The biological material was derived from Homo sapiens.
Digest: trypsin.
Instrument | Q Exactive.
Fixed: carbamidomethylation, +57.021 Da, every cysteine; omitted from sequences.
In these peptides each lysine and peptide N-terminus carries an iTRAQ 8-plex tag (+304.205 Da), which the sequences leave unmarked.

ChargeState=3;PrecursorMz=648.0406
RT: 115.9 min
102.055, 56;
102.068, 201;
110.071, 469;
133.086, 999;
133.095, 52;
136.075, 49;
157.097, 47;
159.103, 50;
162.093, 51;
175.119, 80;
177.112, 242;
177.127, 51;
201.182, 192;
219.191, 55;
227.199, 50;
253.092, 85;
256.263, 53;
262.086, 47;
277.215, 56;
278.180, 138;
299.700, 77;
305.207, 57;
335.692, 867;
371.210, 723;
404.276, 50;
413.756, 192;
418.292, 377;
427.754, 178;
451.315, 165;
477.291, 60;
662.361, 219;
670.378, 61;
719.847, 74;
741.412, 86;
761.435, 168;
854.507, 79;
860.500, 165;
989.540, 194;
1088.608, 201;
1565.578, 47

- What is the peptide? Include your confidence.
  LHDAIVEVVTCLLR [very strong, 99%]

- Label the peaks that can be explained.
  y1 +R 175.12, y5 662.36, y6 +V 761.44, y7 +V 860.50, y8 +E 989.54, y9 +V 1088.61, b1 +L 418.29, b2++ +H 278.18, b3 +D 670.38, b3++ 335.69, b4 +A 741.41, b4++ 371.21, b5 +I 854.51, b5++ 427.75, b6++ +V 477.29, int HD 253.09, int TC 262.09, immonium E 102.06, immonium H 110.07

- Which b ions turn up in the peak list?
  b1, b2, b3, b4, b5 and b6.

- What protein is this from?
  Dynamin-1-like protein (DNM1L, O00429), residues 460 to 473.